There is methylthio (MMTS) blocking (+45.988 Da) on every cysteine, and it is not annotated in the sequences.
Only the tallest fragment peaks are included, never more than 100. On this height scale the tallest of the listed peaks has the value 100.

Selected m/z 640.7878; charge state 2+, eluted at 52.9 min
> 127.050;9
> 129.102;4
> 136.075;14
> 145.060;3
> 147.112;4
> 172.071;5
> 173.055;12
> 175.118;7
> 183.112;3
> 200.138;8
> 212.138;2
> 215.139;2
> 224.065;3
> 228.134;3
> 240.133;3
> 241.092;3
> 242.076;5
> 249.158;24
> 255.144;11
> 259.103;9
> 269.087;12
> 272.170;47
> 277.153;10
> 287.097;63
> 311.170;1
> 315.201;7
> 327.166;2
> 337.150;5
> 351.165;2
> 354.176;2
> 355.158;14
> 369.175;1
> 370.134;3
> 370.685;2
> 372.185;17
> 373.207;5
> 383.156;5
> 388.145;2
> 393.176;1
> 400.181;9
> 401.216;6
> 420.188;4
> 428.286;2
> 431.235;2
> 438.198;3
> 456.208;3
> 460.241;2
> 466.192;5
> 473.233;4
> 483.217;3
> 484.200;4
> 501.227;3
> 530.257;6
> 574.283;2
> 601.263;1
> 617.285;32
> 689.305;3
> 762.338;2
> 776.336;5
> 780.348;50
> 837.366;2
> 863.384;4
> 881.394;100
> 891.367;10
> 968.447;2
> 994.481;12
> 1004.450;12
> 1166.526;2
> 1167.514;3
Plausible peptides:
* N[Deamidated]GNITYSEEPR, 60%
* NGN[Deamidated]ITYSEEPR, 40%
Source protein: Fatty acid synthase subunit alpha (FAS2, P19097)
Position in protein: 506-516
Measured neutral mass: 1279.561 Da
What each peak is, taking the likeliest candidate: 175.118 is y1, 272.170 is y2, 401.216 is y3, 530.257 is y4, 617.285 is y5, 780.348 is y6, 881.394 is y7, 994.481 is y8, 173.055 is b2, 287.097 is b3, 400.181 is b4, 501.227 is b5, 255.144 is y2-NH3, 762.338 is y6-H2O, 863.384 is y7-H2O, 269.087 is b3-H2O, 383.156 is b4-NH3, 483.217 is b5-H2O, 484.200 is b5-NH3, 145.060 is a2, 259.103 is a3, 372.185 is a4, 473.233 is a5, 172.071 is int GN, 200.138 is int NI-CO, 215.139 is int IT, 228.134 is int NI, 136.075 is immonium Y

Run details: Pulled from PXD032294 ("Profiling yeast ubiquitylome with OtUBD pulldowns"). The biological source of the sample is Saccharomyces cerevisiae. Peptides were generated by digestion with trypsin. Recorded on Q Exactive.